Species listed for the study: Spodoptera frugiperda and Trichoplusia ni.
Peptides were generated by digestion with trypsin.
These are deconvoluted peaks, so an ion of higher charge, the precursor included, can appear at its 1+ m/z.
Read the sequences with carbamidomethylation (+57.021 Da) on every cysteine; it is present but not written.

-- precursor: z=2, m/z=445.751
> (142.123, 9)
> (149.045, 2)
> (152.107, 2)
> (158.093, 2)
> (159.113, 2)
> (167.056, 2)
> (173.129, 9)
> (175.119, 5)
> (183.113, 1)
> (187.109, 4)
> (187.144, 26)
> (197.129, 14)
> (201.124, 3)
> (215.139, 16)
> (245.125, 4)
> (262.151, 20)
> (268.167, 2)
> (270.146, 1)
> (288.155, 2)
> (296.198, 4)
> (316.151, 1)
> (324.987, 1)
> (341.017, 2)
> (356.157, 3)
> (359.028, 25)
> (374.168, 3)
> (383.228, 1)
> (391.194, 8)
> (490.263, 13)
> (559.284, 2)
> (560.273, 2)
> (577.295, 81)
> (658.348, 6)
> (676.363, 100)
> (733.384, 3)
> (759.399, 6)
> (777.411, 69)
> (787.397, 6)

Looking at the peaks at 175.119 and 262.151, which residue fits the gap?
The residue matching the gap of 87.032 is serine (S), residue mass 87.032.

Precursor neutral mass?
889.487 Da, obtained as 2 × (m/z − 1.00728).

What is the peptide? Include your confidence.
{"ITVSVESR": 0.99}

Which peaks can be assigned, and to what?
- 158.093: y1-NH3+
- 159.113: VS-CO internal
- 173.129: TV-CO internal
- 175.119: y1+
- 183.113: TV-H2O internal
- 187.109: VS internal
- 187.144: a2+
- 197.129: b2-H2O+
- 201.124: TV internal
- 215.139: b2+
- 245.125: y2-NH3+
- 262.151: y2+
- 270.146: TVS-H2O internal
- 288.155: TVS internal
- 296.198: b3-H2O+
- 316.151: SVE internal
- 374.168: y3-NH3+
- 383.228: b4-H2O+
- 391.194: y3+
- 490.263: y4+
- 559.284: y5-H2O+
- 560.273: y5-NH3+
- 577.295: y5+
- 658.348: y6-H2O+
- 676.363: y6+
- 759.399: y7-H2O+
- 777.411: y7+

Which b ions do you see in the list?
b2.

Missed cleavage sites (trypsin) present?
The peptide contains none.

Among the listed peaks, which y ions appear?
y1, y2, y3, y4, y5, y6 and y7.

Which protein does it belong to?
SFRICE_003466 (SFRICE_003466, A0A2H1V2D8, Spodoptera frugiperda), residues 168 to 175; it is shared, with other genes numbering 2.